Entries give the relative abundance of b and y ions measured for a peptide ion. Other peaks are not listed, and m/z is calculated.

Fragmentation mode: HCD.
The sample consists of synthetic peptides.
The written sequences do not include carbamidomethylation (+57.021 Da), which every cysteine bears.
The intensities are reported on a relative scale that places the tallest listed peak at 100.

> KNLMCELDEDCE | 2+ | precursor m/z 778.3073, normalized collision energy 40
148.060 : 57 = y1; 243.145 : 23 = b2; 308.091 : 100 = y2
356.229 : 35 = b3; 423.118 : 9 = y3; 487.270 : 29 = b4
647.300 : 15 = b5; 776.343 : 27 = b6; 889.427 : 11 = b7
1004.454 : 17 = b8; 1248.524 : 4 = b10

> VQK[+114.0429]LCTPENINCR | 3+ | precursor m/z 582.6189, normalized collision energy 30
175.119 : 5 = y1; 228.134 : 24 = b2; 281.642 : 1 = y4^2
292.182 : 2 = b4^2; 335.150 : 7 = y2; 338.663 : 1 = y5^2
372.197 : 3 = b5^2; 422.721 : 1 = b6^2; 449.193 : 36 = y3
451.711 : 51 = y7^2; 470.272 : 11 = b3; 502.235 : 8 = y8^2
562.277 : 23 = y4; 676.320 : 61 = y5; 743.387 : 5 = b5
759.861 : 20 = y11^2; 805.362 : 26 = y6; 823.891 : 2 = y12^2
844.435 : 10 = b6; 902.415 : 100 = y7; 1003.463 : 14 = y8
1070.530 : 2 = b8; 1163.493 : 13 = y9; 1276.577 : 4 = y10

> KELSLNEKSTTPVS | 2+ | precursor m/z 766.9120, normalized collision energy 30
205.118 : 5 = y2; 258.145 : 9 = b2; 302.171 : 100 = y3
371.229 : 18 = b3; 403.219 : 11 = y4; 458.261 : 6 = b4
515.282 : 1 = b9^2; 571.345 : 12 = b5; 616.330 : 8 = b11^2
638.343 : 2 = y12^2; 664.856 : 10 = b12^2; 685.388 : 6 = b6
714.391 : 34 = b13^2; 719.393 : 6 = y7; 814.430 : 11 = b7
848.436 : 4 = y8; 942.525 : 9 = b8; 962.479 : 8 = y9
1029.557 : 4 = b9; 1075.563 : 4 = y10; 1130.605 : 5 = b10
1162.595 : 7 = y11; 1231.653 : 35 = b11; 1275.679 : 6 = y12
1404.722 : 2 = y13

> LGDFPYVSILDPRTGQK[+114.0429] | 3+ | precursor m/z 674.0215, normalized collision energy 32
171.113 : 6 = b2; 261.156 : 8 = y1; 286.140 : 40 = b3
400.722 : 18 = y6^2; 433.208 : 3 = b4; 514.778 : 1 = y8^2
530.261 : 3 = b5; 547.283 : 1 = y4; 571.320 : 1 = y9^2
614.836 : 1 = y10^2; 664.370 : 2 = y11^2; 693.324 : 4 = b6
703.385 : 2 = y5; 737.390 : 3 = b13^2; 792.393 : 3 = b7
794.428 : 8 = y13^2; 800.437 : 100 = y6; 867.962 : 2 = y14^2
879.425 : 3 = b8; 915.464 : 10 = y7; 992.509 : 1 = b9
1028.548 : 14 = y8; 1141.632 : 5 = y9; 1228.664 : 16 = y10
1327.733 : 7 = y11; 1490.796 : 2 = y12